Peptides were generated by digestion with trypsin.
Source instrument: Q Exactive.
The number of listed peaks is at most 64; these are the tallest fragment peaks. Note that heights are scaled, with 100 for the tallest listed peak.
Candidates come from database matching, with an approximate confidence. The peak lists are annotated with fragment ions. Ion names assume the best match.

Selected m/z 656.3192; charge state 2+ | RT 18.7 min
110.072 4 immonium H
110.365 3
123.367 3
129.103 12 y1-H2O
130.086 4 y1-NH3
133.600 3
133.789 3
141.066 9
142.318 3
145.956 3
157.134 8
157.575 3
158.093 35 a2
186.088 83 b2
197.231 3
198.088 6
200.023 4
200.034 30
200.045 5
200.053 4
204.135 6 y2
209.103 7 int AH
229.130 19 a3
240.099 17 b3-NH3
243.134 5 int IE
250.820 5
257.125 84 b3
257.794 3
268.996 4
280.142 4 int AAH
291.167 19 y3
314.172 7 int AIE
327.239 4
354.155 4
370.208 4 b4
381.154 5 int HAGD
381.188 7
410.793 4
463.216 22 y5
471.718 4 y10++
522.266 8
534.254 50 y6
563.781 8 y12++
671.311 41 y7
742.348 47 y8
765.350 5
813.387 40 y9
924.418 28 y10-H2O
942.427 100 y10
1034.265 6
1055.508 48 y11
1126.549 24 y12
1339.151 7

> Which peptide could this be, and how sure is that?
  NAAIEAAHAGDSGK 0.99

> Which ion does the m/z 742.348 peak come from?
The identity of the m/z 742.348 peak is y8: the last 8 residues (AHAGDSGK), charge 1+.

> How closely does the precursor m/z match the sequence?
From the calculated m/z, 656.3180, an error of +1.8 ppm follows.